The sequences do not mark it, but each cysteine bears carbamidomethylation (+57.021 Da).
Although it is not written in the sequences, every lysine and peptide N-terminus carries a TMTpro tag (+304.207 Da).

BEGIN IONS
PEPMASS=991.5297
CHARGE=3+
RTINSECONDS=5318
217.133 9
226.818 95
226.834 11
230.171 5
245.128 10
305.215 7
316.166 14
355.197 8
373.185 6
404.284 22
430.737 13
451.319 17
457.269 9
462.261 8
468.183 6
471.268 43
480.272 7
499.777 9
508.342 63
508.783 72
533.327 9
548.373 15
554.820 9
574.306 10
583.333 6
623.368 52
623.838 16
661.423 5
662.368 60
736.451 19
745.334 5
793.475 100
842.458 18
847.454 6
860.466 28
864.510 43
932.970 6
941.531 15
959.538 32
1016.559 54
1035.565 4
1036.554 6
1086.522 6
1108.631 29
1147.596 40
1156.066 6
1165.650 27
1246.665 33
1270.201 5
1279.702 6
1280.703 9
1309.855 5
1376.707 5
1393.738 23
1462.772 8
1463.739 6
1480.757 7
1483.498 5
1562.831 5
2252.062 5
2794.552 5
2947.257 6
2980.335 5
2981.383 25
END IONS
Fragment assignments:
451.32,y1+
508.34,y2+
623.37,y3+
736.45,y4+
793.48,y5+
864.51,y6+
1108.63,y8+
554.82,y8++
1165.65,y9+
583.33,y9++
1279.70,y10+
404.28,b1+
533.33,b2+
662.37,b3+
860.47,b5+
959.54,b6+
1016.56,b7+
1147.60,b8+
1246.67,b9+
1393.74,b10+
1480.76,b11+
1376.71,y11-NH3+
1562.83,y13-NH3+
842.46,b5-H2O+
941.53,b6-H2O+
1462.77,b11-H2O+
217.13,int PF-CO
245.13,int PF
316.17,int PFA
355.20,int PTVG
373.19,int GPFA
305.22,cleaved tag
1280.70,y10+ isotope
Top candidate: VEEPTVGMVFSVNNGPFAGLDGK
Chance of being right: 99%
Modified residues: only the fixed ones | Calculated mass: 2971.5610 Da | Explained intensity: 65% | Cleavages seen: 19 of 22 | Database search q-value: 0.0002 | Protein match: Large ribosomal subunit assembly factor BipA (typA, Q6MRF0) | Taxon: Bdellovibrio bacteriovorus | Observed mass: 2971.567 Da

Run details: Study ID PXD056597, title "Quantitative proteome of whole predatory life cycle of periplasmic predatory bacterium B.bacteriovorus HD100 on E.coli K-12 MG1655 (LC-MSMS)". Species: Bdellovibrio bacteriovorus HD100. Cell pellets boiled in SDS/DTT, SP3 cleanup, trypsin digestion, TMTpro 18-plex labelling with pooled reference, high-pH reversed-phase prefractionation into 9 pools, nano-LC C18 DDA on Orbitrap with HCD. The sample: strain: HD100 and K-12 MG1655; material: cell pellet; genotype: wild type; medium: Ca/HEPES buffer. Digestion protease: trypsin. Instrument of acquisition: Orbitrap Fusion Lumos.